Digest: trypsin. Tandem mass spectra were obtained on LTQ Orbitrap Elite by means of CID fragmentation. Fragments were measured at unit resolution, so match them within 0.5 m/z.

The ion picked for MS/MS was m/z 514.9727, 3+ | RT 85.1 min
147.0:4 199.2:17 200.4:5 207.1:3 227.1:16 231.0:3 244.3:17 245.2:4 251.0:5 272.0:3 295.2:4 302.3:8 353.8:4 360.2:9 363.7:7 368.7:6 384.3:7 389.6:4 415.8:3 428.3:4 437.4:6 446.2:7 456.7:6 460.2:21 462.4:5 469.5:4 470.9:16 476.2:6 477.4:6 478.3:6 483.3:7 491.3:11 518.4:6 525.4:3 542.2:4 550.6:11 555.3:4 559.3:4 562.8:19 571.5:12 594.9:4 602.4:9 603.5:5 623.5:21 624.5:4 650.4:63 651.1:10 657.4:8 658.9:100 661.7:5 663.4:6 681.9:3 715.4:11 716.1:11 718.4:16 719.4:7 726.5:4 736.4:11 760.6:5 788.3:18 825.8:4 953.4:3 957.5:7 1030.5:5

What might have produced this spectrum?
- LLQKGWVDLFVPK (prob. 0.99)

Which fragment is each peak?
147.0: y1
244.3: y2
718.4: y6
360.2: y6^2+
594.9: y10^2+
658.9: y11^2+
715.4: y12^2+
227.1: b2
483.3: b4
726.5: b6
363.7: b6^2+
470.9: b8^2+
650.4: b11^2+
199.2: a2
719.4: y6 iso1

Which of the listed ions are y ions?
y1, y2, y6, y10, y11 and y12.

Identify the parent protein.
Thyroxine-binding globulin (SERPINA7, P05543), residues 295 to 307.